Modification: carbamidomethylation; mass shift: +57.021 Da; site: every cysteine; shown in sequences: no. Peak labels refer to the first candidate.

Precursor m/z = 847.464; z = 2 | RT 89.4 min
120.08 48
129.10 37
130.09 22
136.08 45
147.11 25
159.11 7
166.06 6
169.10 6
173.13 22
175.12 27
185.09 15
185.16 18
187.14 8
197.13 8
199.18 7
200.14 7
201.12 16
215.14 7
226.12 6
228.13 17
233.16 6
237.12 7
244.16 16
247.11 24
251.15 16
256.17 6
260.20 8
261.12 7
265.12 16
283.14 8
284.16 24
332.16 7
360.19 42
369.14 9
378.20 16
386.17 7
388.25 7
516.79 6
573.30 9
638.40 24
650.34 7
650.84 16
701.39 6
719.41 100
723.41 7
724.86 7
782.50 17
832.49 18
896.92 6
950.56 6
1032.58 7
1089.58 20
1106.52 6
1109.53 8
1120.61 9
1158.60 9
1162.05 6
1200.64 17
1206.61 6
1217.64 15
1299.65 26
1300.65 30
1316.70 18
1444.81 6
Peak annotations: 147.11 y1 +K, 388.25 y3 +LQ, 719.41 y6 +PSF, 832.49 y7 +I, 1089.58 y9 +Q[Deamidated]Q, 1217.64 y10 +Q, 1316.70 y11 +V, 265.12 b2 +YT, 378.20 b3 +I, 129.10 y1-H2O, 130.09 y1-NH3, 701.39 y6-H2O, 1200.64 y10-NH3, 247.11 b2-H2O, 360.19 b3-H2O, 237.12 a2, 185.09 internal PS, 187.14 internal TI-CO, 197.13 internal TI-H2O, 200.14 internal VQ-CO, 215.14 internal TI, 228.13 internal VQ, 332.16 internal PSF, 386.17 internal QQ[Deamidated]Q, 573.30 internal PSFLQ, 120.08 imm(F), 136.08 imm(Y)
Best hit: YTIVQQ[Deamidated]QIPSFLQK (confidence 0.50); else YTIVQQQ[Deamidated]IPSFLQK (confidence 0.35)
Protein match: Gamma-tubulin complex component 2 (TUBGCP2, Q9BSJ2)
Taxon: Homo sapiens

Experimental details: Organism(s): Homo sapiens. Sample conditions: run type: fraction series; strain: HEK293; material: cells; dose: 1 mg peptide; fraction: 06. The protease used was trypsin. Fragmentation method: HCD.